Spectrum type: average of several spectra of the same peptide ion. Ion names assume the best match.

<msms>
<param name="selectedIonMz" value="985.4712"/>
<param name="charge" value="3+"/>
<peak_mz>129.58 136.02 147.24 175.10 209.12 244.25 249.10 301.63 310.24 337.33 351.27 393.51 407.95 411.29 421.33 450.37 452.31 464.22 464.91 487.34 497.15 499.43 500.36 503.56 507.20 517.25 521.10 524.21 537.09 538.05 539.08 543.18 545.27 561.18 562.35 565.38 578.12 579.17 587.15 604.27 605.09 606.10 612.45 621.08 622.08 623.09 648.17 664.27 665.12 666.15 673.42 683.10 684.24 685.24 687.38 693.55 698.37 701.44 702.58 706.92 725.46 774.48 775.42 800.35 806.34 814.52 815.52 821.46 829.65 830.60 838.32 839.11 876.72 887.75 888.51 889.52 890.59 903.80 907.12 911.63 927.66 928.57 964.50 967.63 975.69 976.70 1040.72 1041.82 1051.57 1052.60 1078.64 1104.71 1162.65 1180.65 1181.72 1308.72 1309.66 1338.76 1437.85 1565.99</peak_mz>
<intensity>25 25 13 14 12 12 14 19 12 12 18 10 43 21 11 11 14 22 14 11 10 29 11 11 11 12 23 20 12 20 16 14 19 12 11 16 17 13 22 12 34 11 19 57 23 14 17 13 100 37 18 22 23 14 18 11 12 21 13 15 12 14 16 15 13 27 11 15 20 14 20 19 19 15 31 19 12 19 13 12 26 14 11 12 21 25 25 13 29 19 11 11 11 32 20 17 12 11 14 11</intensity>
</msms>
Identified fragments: 136.02 [Imm-Y], 147.24 [y1], 209.12 [b2], 310.24 [y2], 337.33 [b4], 351.27 [b8²⁺], 407.95 [b9²⁺], 411.29 [y3], 521.10 [b11²⁺ or b16³⁺], 545.27 [b6], 578.12 [b12²⁺], 673.42 [a8], 687.38 [y5], 701.44 [b8], 774.48 [y6], 814.52 [b9], 815.52 [b9 isotope], 829.65 [b17-H2O²⁺], 888.51 [y8], 889.52 [y8 isotope], 927.66 [b10], 928.57 [b10 isotope], 1040.72 [b11], 1041.82 [b11 isotope], 1051.57 [y9], 1052.60 [y9 isotope], 1162.65 [y10-H2O], 1180.65 [y10], 1181.72 [y10 isotope], 1338.76 [b14-H2O]
Interpretation: HAGAAHGVLLLNSN(deam)GM(ox)DVEYGGSYLTYK
Match confidence: fairly high
Other contenders: HAGAAHGVLLLN(deam)SNGM(ox)DVEYGGSYLTYK [very low]
Modified residues: deamidation on N14 and oxidation on M16
Formula: C130H196N34O43S
Explained intensity: 33%
Backbone bonds with an ion: 16 of 27
Order taken from the database: H1-A2, G3-A4, A5-H6, G7-V8, S13-V18, Y24-L25

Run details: Source species: Zea mays. The data were collected using HCD fragmentation. The fragment scans are low resolution (about ±0.5 m/z).